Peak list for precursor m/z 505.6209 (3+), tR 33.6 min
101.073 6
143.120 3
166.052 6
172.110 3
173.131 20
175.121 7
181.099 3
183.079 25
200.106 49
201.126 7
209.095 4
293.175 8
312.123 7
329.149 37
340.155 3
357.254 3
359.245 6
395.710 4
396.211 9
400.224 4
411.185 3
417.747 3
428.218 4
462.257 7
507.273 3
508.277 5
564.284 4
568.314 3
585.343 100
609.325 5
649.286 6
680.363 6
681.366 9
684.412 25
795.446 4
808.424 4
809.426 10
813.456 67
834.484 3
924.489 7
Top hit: QPDQIVTM(ox)TKPLK, low, 60%
Fragment ions:
mz,ion
101.07,a1
209.10,b2-NH3
357.25,y3
417.75,y7 2+
564.28,b5-H2O
681.37,b6
834.48,y7

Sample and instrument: The proteins had been digested by trypsin. Fragment spectra were generated by HCD and measured on Q Exactive HF-X.